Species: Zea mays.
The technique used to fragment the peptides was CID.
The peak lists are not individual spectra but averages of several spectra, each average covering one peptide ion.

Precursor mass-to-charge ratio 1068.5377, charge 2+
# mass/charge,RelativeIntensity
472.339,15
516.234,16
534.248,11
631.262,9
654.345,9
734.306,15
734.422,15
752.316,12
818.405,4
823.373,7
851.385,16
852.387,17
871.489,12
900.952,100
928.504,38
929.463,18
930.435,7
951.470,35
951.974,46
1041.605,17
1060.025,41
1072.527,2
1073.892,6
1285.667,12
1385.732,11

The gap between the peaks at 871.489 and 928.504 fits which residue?
The interval measures 57.015 and matches glycine (G), residue mass 57.021.

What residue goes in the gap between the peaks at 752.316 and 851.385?
It works out to 99.069, which fits valine (V) (residue mass 99.068).

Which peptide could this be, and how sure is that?
AYTPTSMVDEIGHFDLLVK
Confidence: confident
Close rivals: nothing close

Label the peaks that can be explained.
{"472.339": "y(4)", "516.234": "b(5)-H2O", "534.248": "b(5)", "631.262": "int(PTSMVD)", "734.306": "b(7)-H2O", "734.422": "y(6)", "752.316": "b(7)", "851.385": "b(8)", "852.387": "b(8) M+1", "871.489": "y(7)", "900.952": "y(16)++", "928.504": "y(8)", "951.470": "y(17)++", "951.974": "y(17)++ M+1", "1041.605": "y(9)", "1060.025": "parent-NH3++", "1285.667": "y(11)"}

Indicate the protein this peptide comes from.
Nitrate reductase [NADH] 1 (NNR1, P17571), residues 414 to 432.

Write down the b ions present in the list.
b5, b7 and b8.